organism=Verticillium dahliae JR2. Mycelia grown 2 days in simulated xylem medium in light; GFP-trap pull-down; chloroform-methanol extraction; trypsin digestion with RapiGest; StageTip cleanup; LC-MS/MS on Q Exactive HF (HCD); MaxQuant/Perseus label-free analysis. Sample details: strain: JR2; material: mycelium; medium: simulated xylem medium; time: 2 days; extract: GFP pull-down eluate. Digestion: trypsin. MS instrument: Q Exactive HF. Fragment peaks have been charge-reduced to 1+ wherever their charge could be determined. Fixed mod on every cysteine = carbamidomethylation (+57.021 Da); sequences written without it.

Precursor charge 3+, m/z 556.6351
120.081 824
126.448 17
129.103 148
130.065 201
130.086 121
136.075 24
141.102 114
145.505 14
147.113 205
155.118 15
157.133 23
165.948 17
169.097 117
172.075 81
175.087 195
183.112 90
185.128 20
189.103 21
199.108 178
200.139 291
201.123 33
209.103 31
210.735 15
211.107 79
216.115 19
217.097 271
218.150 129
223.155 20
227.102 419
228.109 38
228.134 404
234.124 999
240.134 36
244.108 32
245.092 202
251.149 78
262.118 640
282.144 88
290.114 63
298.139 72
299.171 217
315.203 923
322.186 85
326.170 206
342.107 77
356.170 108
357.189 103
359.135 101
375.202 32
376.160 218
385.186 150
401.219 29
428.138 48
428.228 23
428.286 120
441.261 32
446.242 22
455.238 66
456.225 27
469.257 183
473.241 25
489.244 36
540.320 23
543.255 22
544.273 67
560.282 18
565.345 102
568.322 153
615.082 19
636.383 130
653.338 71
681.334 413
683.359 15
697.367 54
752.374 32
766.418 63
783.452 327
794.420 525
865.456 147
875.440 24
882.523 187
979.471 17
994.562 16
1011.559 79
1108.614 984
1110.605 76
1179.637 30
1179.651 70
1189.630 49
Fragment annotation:
| m/z | ion |
|---|---|
| 147.113 | y1 |
| 218.150 | y2 |
| 315.203 | y3 |
| 428.286 | y4 |
| 565.345 | y5 |
| 636.383 | y6 |
| 783.452 | y7 |
| 882.523 | y8 |
| 1011.559 | y9 |
| 1108.614 | y10 |
| 1179.651 | y11 |
| 262.118 | b2 |
| 376.160 | b3 |
| 489.244 | b4 |
| 560.282 | b5 |
| 129.103 | y1-H2O |
| 130.086 | y1-NH3 |
| 200.139 | y2-H2O |
| 201.123 | y2-NH3 |
| 766.418 | y7-NH3 |
| 244.108 | b2-H2O |
| 245.092 | b2-NH3 |
| 359.135 | b3-NH3 |
| 543.255 | b5-NH3 |
| 234.124 | a2 |
| 141.102 | AP-CO internal |
| 157.133 | LA-CO internal |
| 169.097 | AP internal |
| 185.128 | LA internal |
| 199.108 | PE-CO internal |
| 209.103 | AH internal |
| 223.155 | HI-CO internal |
| 227.102 | PE internal |
| 228.134 | NL internal |
| 251.149 | HI internal |
| 298.139 | APE internal |
| 299.171 | NLA internal |
| 322.186 | AHI internal |
| 326.170 | PEV internal |
| 356.170 | FAH internal |
| 375.202 | FNL internal |
| 446.242 | FNLA internal |
| 455.238 | VFAH internal |
| 469.257 | FAHI internal |
| 473.241 | PEVF internal |
| 544.273 | PEVFA internal |
| 681.334 | PEVFAH internal |
| 120.081 | imm. F |
Best match: NFNLAPEVFAHIPAK
Probability correct: 0.99
Formula: C79H118N20O20
Precursor error: +0.2 ppm
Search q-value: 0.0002
Organism: Verticillium dahliae
Measured neutral mass: 1666.883 Da
Residues the ladder does not order: N1-F2